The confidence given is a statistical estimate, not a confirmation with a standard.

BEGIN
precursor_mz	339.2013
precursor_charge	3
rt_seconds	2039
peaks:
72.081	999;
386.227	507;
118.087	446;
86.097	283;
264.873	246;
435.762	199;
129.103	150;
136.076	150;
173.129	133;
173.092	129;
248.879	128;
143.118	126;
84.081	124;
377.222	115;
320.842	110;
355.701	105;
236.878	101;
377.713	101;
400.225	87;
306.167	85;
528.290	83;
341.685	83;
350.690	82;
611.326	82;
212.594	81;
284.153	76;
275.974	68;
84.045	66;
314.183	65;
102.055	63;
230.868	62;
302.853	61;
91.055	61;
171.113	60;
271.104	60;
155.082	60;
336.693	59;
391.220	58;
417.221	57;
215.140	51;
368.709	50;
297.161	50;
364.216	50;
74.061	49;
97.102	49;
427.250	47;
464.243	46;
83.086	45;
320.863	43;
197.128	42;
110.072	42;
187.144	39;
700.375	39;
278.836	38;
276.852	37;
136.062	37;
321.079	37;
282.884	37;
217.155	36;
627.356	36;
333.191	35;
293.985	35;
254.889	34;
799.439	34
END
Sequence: RENKTAVVV
ID confidence: high
Elemental formula: C43H78N14O14; Precursor error: -0.1 ppm; Share of listed intensity explained: 36%; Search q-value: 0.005; Organism: Homo sapiens; Neutral mass: 1014.582 Da; Stretches of unproven order: R1-K4, T5-A6
Peak annotations: {"118.087": "y1", "217.155": "y2", "528.290": "b4", "700.375": "b6", "350.690": "b6(2+)", "799.439": "b7", "400.225": "b7(2+)", "611.326": "b5-18", "306.167": "b5-18(2+)", "341.685": "b6-18(2+)", "391.220": "b7-18(2+)", "72.081": "Imm-V", "74.061": "Imm-T", "84.045": "Imm-E-18", "84.081": "Imm-K-17", "102.055": "Imm-E"}

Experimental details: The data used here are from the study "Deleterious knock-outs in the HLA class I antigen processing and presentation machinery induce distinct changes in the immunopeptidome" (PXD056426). The sample material stems from Homo sapiens. Sample details: strain: HAP1; material: cultured cells; extract: HLA class I immunopeptides (W6/32 immunoprecipitation). There was no protease digestion in this experiment. Mass spectrometer Q Exactive HF, fragmentation HCD.